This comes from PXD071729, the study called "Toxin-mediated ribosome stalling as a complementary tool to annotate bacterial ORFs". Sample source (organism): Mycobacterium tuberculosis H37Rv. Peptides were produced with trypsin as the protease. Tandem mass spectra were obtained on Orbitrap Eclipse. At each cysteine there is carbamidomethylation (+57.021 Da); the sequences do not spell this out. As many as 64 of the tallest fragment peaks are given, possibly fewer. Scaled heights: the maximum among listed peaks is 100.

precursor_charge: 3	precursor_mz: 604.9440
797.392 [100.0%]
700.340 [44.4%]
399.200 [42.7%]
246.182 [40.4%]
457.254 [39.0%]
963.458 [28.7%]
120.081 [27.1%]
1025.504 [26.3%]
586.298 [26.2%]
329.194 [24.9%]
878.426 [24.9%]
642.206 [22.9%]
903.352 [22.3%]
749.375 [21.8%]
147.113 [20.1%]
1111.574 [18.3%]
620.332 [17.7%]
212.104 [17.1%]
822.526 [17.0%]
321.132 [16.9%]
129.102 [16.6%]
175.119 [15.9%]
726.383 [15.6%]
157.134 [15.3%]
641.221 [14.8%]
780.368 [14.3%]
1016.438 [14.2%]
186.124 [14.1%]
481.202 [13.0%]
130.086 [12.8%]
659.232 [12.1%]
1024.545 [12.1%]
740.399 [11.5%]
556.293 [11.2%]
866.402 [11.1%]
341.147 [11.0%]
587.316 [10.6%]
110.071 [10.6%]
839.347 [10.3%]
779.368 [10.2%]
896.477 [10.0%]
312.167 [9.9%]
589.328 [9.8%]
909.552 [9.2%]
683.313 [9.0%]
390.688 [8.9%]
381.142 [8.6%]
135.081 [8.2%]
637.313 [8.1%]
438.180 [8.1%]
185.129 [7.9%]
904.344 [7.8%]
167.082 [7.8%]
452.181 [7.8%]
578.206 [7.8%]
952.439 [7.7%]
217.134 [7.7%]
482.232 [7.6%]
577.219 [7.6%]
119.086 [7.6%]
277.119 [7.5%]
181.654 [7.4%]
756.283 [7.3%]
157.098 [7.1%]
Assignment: QMHM(ox)DPFLPNEGAPGR (55%); or QM(ox)HMDPFLPNEGAPGR (45%)
Source protein: Methionine aminopeptidase 1 (map-1, P9WK21)
Species: Mycobacterium tuberculosis
Measured neutral mass: 1811.810 Da
Explained peaks, assuming the first:
797.392 [100.0%] = y8
700.340 [44.4%] = y7
399.200 [42.7%] = y8^2
246.182 [40.4%] = unassigned
457.254 [39.0%] = y5
963.458 [28.7%] = unassigned
120.081 [27.1%] = imm. F
1025.504 [26.3%] = unassigned
586.298 [26.2%] = y6
329.194 [24.9%] = y3
878.426 [24.9%] = unassigned
642.206 [22.9%] = b5-NH3
903.352 [22.3%] = b7
749.375 [21.8%] = unassigned
147.113 [20.1%] = unassigned
1111.574 [18.3%] = unassigned
620.332 [17.7%] = unassigned
212.104 [17.1%] = int(PN)
822.526 [17.0%] = unassigned
321.132 [16.9%] = unassigned
129.102 [16.6%] = unassigned
175.119 [15.9%] = y1
726.383 [15.6%] = unassigned
157.134 [15.3%] = unassigned
641.221 [14.8%] = b5-H2O
780.368 [14.3%] = y8-NH3
1016.438 [14.2%] = b8
186.124 [14.1%] = unassigned
481.202 [13.0%] = unassigned
130.086 [12.8%] = unassigned
659.232 [12.1%] = b5
1024.545 [12.1%] = unassigned
740.399 [11.5%] = unassigned
556.293 [11.2%] = unassigned
866.402 [11.1%] = unassigned
341.147 [11.0%] = int(PNE)
587.316 [10.6%] = unassigned
110.071 [10.6%] = imm. H
839.347 [10.3%] = unassigned
779.368 [10.2%] = unassigned
896.477 [10.0%] = unassigned
312.167 [9.9%] = y3-NH3
589.328 [9.8%] = unassigned
909.552 [9.2%] = unassigned
683.313 [9.0%] = y7-NH3
390.688 [8.9%] = y8-NH3^2
381.142 [8.6%] = unassigned
135.081 [8.2%] = unassigned
637.313 [8.1%] = unassigned
438.180 [8.1%] = unassigned
185.129 [7.9%] = unassigned
904.344 [7.8%] = unassigned
167.082 [7.8%] = unassigned
452.181 [7.8%] = b7^2
578.206 [7.8%] = unassigned
952.439 [7.7%] = b8-CH4SO
217.134 [7.7%] = unassigned
482.232 [7.6%] = unassigned
577.219 [7.6%] = unassigned
119.086 [7.6%] = unassigned
277.119 [7.5%] = unassigned
181.654 [7.4%] = unassigned
756.283 [7.3%] = b6
157.098 [7.1%] = unassigned